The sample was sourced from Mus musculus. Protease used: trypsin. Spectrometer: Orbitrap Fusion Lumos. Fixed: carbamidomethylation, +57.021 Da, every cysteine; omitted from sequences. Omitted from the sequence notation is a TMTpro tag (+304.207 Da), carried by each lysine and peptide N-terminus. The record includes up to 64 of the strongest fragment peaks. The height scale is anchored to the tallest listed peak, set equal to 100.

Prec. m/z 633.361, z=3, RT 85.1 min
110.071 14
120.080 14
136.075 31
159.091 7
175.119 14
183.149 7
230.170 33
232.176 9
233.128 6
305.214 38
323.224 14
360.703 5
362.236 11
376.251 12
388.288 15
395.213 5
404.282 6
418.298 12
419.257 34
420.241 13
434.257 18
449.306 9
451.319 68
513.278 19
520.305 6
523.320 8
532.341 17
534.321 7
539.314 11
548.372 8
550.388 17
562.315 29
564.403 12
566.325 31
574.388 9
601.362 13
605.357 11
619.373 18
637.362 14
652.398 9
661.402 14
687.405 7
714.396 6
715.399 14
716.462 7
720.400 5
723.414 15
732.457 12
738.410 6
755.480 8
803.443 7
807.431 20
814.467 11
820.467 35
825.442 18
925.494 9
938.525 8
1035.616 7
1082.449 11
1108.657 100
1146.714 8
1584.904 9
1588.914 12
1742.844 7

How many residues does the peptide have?
Its length is 16 residues.

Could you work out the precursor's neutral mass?
(m/z − 1.00728) × 3 = 1897.061 Da.

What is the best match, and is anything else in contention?
NLSLTSSAPPLPSPGR [99%]

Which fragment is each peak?
175.12 = y1; 305.21 = tag ion; 419.26 = b1; 513.28 = y5; 532.34 = b2; 601.36 = b3-18; 619.37 = b3; 723.41 = y7; 732.46 = b4; 803.44 = y8-17; 820.47 = y8

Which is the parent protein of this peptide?
WAS/WASL-interacting protein family member 1 (Wipf1, Q8K1I7), residues 328 to 343.

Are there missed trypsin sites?
Zero.

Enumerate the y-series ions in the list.
y1, y5, y7 and y8.

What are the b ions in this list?
b1, b2, b3 and b4.